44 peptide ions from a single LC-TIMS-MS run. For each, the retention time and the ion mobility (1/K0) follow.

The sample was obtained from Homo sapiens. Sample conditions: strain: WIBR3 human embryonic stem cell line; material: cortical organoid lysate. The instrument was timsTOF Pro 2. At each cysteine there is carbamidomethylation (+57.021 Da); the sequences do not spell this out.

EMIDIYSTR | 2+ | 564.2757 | 41.7 min | 0.863
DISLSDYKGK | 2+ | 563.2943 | 24.1 min | 0.888
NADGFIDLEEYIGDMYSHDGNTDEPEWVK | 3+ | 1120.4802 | 92.0 min | 1.053
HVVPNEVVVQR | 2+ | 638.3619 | 22.4 min | 0.916
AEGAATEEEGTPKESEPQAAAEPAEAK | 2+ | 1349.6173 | 22.2 min | 1.243
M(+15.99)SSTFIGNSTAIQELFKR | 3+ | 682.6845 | 63.9 min | 0.917
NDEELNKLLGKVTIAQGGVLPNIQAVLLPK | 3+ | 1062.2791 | 101.0 min | 1.050
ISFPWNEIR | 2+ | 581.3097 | 63.5 min | 0.882
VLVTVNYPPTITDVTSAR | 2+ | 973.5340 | 63.3 min | 1.126
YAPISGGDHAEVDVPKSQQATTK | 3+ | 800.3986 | 26.7 min | 0.991
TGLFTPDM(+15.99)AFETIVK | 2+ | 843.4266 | 73.0 min | 1.041
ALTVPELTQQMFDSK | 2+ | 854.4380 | 69.4 min | 1.068
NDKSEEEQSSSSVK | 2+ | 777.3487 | 1.5 min | 0.957
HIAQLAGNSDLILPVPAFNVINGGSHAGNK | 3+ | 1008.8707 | 83.6 min | 1.055
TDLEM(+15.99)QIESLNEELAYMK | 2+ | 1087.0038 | 84.3 min | 1.164
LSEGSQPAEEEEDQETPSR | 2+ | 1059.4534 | 20.9 min | 1.091
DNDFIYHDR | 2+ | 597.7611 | 23.2 min | 0.870
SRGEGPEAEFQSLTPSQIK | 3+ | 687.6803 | 48.6 min | 0.882
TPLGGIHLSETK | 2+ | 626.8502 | 30.3 min | 0.932
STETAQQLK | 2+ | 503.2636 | 6.5 min | 0.803
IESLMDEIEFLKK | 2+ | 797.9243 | 67.7 min | 1.049
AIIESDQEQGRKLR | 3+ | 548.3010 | 13.9 min | 0.787
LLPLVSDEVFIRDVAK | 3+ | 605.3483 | 71.7 min | 0.846
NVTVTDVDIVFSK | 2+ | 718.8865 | 60.1 min | 0.966
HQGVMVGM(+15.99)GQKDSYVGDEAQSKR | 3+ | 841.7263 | 19.5 min | 1.040
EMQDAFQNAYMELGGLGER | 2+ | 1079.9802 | 72.9 min | 1.158
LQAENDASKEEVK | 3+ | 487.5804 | 9.3 min | 0.783
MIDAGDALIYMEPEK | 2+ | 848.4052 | 64.7 min | 1.046
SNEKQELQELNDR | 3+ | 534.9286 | 18.8 min | 0.759
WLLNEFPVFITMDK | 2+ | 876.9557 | 99.8 min | 1.061
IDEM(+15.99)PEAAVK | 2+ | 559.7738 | 18.3 min | 0.831
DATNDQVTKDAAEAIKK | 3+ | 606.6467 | 26.0 min | 0.841
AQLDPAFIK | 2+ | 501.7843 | 41.5 min | 0.798
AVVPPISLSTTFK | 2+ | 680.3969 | 61.9 min | 0.925
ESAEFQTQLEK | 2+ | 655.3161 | 27.9 min | 0.914
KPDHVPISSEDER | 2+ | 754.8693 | 10.5 min | 0.947
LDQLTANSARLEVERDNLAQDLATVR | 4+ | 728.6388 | 60.9 min | 0.915
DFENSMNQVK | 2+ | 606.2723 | 29.1 min | 0.872
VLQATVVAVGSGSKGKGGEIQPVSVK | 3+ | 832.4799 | 40.4 min | 1.067
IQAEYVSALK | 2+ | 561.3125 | 35.9 min | 0.851
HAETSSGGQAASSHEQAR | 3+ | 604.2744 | 1.1 min | 0.860
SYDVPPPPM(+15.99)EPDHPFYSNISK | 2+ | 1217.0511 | 49.2 min | 1.200
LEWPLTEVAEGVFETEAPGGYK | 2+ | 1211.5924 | 94.4 min | 1.230
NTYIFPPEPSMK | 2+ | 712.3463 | 51.7 min | 0.958